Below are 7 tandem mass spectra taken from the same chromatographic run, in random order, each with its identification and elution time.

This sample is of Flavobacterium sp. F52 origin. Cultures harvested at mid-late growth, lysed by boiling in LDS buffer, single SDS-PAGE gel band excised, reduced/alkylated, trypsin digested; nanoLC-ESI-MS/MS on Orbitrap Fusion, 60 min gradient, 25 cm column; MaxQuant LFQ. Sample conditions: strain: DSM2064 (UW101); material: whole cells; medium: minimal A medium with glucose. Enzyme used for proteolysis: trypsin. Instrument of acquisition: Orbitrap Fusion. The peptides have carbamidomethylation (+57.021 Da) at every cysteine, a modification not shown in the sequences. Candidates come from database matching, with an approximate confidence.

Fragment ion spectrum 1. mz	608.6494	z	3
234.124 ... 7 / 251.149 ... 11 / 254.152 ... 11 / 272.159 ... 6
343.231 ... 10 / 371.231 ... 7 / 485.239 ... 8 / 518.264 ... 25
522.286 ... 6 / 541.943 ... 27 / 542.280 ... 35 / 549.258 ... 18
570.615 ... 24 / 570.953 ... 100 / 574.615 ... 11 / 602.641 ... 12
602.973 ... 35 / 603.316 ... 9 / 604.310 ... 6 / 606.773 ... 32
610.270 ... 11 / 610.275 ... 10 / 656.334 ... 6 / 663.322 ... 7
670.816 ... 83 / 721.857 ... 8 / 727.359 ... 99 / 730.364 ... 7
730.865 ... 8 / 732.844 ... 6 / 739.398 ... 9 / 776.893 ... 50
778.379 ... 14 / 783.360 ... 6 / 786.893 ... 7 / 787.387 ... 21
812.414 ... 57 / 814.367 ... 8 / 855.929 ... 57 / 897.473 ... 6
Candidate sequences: {"LSAVLKDENDRNFFR": "high"}
Interpreted peaks:
570.953 y14³⁺
727.359 y11²⁺
670.816 y10²⁺
855.929 y14²⁺
812.414 y13²⁺
776.893 y12²⁺
602.973 p-NH3³⁺
542.280 y13³⁺ isotope
606.773 y9²⁺
541.943 y13³⁺
518.264 y12³⁺
549.258 y8²⁺
602.641 p-H2O³⁺
254.152 b3-H2O
343.231 a4
739.398 y5
371.231 b4
272.159 b3
tR = 26.4 min

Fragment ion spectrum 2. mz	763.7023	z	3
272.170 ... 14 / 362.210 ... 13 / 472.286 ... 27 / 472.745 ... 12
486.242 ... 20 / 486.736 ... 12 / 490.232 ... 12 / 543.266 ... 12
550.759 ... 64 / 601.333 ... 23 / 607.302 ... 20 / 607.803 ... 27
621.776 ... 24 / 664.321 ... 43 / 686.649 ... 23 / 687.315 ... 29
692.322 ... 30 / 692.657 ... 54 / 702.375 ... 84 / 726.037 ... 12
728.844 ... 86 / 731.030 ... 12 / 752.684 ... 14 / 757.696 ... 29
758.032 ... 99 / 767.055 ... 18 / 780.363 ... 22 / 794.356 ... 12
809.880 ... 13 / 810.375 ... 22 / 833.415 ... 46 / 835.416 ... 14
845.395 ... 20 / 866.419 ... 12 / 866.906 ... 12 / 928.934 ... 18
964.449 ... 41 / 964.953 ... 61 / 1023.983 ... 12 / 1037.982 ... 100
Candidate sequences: {"TLFATHYHELNEMTESLPR": "high"}
Interpreted peaks:
1037.982 y17²⁺
758.032 p-NH3³⁺
728.844 b12²⁺
702.375 y6
550.759 b9²⁺
964.953 y16²⁺ isotope
692.657 y17³⁺ isotope
833.415 y7
664.321 b11²⁺
964.449 y16²⁺
692.322 y17³⁺
757.696 p-H2O³⁺
607.803 b10²⁺ isotope
472.286 y4
601.333 y5
810.375 y13²⁺ isotope
607.302 b10²⁺
486.242 b8²⁺
928.934 y15²⁺
272.170 y2
362.210 b3
809.880 y13²⁺
794.356 b13²⁺
tR = 34.1 min

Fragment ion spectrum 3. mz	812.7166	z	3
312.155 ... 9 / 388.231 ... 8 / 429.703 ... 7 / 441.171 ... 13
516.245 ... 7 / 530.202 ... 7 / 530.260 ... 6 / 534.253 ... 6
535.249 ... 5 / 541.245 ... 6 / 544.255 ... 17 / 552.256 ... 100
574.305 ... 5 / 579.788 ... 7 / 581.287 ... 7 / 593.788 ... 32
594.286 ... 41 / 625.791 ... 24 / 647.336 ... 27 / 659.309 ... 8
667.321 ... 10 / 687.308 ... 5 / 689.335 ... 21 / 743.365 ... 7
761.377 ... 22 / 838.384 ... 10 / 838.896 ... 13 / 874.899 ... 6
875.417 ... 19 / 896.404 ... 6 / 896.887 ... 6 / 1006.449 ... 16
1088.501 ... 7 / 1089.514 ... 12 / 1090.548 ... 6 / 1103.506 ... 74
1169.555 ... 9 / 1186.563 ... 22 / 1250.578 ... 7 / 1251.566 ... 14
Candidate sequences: {"VTEFGINPDNVFPMWDWVGGR": "high"}
Interpreted peaks:
552.256 y9²⁺
1103.506 y9
647.336 b6
625.791 y10²⁺
761.377 b7
1186.563 b11
689.335 y6
875.417 y7
1006.449 y8
441.171 internal NPDN
838.384 y14²⁺
312.155 b3-H2O
1169.555 b11-NH3
388.231 y4
429.703 y7-NH3²⁺
1250.578 y10
743.365 b7-H2O
530.202 internal PMWD
516.245 b5-H2O
534.253 b5
574.305 y5
tR = 46.3 min

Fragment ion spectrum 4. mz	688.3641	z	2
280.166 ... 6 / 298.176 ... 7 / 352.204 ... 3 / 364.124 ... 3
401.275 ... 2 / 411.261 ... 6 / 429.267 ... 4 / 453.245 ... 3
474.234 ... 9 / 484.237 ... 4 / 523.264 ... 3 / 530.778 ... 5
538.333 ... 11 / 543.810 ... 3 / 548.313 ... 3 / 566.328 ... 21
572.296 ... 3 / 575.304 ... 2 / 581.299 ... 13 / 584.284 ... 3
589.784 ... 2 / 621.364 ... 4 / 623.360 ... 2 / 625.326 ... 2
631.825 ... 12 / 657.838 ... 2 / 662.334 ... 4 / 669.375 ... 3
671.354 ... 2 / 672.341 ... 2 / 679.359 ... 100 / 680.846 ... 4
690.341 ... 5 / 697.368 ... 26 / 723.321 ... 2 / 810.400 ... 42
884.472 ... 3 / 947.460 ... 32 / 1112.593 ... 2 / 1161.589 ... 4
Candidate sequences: {"ITTLHMPGGHGVR": "high"}
Interpreted peaks:
679.359 y7
810.400 y8
947.460 y9
697.368 b6
566.328 b5
581.299 y11²⁺
631.825 y12²⁺
538.333 a5
474.234 y9²⁺
298.176 b3-H2O
411.261 b4-H2O
530.778 y10²⁺
1161.589 y11
662.334 y7-NH3
429.267 b4
453.245 internal TTLH
669.375 a6
548.313 b5-H2O
572.296 y11-H2O²⁺
523.264 b10²⁺
401.275 a4
tR = 17.8 min

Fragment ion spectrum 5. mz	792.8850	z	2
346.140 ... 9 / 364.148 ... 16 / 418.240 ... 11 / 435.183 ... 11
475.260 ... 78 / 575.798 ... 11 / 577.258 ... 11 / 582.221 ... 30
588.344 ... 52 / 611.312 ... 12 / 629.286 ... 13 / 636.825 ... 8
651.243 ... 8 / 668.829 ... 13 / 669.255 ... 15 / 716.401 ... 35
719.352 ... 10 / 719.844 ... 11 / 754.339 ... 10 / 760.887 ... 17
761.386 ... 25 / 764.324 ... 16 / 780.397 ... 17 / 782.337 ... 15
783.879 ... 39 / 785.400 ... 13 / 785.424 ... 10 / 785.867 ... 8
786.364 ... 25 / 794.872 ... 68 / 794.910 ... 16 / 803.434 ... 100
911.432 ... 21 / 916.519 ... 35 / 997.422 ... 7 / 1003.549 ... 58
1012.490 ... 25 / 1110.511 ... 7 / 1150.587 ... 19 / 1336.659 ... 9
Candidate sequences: {"FTDAM(+15.99)SLSQIGGSVR": "high"}
Interpreted peaks:
803.434 y8
475.260 y5
1003.549 y10
588.344 y6
783.879 p-H2O²⁺
716.401 y7
916.519 y9
582.221 b5
761.386 p-CH4SO²⁺ isotope
1150.587 y11
760.887 p-CH4SO²⁺
764.324 b7-H2O
364.148 b3
782.337 b7
669.255 b6
668.829 y13²⁺
611.312 y12²⁺
435.183 b4
575.798 y11²⁺
418.240 y4
785.424 y8-H2O
719.352 y14²⁺
754.339 a7
1336.659 y13
346.140 b3-H2O
651.243 b6-H2O
636.825 y13-CH4SO²⁺
997.422 b9
1110.511 b10
tR = 29.0 min

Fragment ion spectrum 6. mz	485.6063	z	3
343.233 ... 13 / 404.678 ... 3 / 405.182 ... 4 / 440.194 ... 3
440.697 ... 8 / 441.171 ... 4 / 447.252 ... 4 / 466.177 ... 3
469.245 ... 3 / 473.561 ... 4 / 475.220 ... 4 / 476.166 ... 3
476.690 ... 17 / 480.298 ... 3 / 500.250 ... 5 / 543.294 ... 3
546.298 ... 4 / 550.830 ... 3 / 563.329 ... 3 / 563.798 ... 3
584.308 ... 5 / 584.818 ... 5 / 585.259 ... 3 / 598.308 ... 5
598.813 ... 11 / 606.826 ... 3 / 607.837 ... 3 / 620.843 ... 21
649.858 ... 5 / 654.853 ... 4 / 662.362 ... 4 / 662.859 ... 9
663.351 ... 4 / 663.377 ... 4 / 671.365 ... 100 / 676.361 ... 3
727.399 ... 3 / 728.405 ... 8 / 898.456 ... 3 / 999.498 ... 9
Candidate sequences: {"ITDRLQFTHPVK": "high"}
Interpreted peaks:
671.365 y11²⁺
620.843 y10²⁺
343.233 y3
662.859 y11-NH3²⁺
728.405 y6
662.362 y11-H2O²⁺
654.853 b11²⁺
563.329 y9²⁺
480.298 y4
469.245 b4-NH3
727.399 b6
tR = 19.5 min

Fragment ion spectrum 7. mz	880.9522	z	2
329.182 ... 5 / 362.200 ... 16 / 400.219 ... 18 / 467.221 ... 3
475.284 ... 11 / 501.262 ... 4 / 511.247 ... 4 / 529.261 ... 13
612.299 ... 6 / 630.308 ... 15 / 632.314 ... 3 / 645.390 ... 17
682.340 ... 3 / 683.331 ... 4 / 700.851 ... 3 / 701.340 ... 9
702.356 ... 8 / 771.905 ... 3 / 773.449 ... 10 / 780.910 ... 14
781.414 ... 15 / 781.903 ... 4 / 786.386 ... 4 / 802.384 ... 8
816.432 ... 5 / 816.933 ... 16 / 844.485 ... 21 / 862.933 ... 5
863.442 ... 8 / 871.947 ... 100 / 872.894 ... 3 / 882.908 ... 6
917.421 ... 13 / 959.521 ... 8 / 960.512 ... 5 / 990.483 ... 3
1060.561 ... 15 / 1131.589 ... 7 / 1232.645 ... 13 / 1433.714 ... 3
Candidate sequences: {"EAKAETATDAQGLLSQK": "high"}
Interpreted peaks:
871.947 p-H2O²⁺
844.485 y8
400.219 b4
645.390 y6
362.200 y3
781.414 y15²⁺ isotope
1060.561 y10
630.308 b6
780.910 y15²⁺
529.261 b5
917.421 b9
1232.645 y12
475.284 y4
773.449 y7
701.340 b7
959.521 y9
802.384 b8
1131.589 y11
612.299 b6-H2O
816.432 y16²⁺
329.182 b3
511.247 b5-H2O
501.262 a5
683.331 b7-H2O
771.905 y15-H2O²⁺
tR = 20.9 min